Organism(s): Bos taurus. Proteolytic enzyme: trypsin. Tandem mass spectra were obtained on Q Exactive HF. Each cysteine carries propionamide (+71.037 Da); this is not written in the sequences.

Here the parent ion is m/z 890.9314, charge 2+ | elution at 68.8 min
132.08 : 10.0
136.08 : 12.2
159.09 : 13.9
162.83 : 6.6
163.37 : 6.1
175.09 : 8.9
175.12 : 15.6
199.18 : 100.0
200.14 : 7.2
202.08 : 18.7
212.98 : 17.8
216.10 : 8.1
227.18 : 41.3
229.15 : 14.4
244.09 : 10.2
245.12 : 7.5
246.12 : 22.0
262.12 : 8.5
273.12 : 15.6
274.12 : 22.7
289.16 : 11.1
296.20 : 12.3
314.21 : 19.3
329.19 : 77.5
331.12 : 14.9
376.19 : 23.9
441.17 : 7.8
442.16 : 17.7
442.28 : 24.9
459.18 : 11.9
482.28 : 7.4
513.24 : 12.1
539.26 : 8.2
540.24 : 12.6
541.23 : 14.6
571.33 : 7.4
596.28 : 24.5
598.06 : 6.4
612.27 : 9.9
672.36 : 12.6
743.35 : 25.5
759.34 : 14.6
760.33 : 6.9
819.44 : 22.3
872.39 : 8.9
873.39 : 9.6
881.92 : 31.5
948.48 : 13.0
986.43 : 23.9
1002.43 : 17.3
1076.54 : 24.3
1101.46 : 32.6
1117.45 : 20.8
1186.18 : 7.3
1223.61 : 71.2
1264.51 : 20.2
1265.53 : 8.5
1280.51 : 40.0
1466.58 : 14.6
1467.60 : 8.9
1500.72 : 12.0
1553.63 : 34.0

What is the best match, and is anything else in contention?
QSDQVFQEFTELPGR
Confidence: confident, 99%

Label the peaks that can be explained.
| m/z | ion |
|---|---|
| 175.12 | y1 |
| 216.10 | b2 |
| 329.19 | y3 |
| 331.12 | b3 |
| 441.17 | b4-H2O |
| 442.16 | b4-NH3 |
| 442.28 | y4 |
| 459.18 | b4 |
| 540.24 | b5-H2O |
| 541.23 | b5-NH3 |
| 672.36 | y6 |
| 819.44 | y7 |
| 881.92 | prec-H2O++ |
| 948.48 | y8 |
| 1076.54 | y9 |
| 1223.61 | y10 |

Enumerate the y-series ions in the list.
y1, y3, y4, y6, y7, y8, y9 and y10.

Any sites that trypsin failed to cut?
No, none.

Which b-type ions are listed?
b2, b3 and b4.

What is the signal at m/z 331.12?
The signal at m/z 331.12 is annotated b3: the first 3 residues (QSD), charge 1+.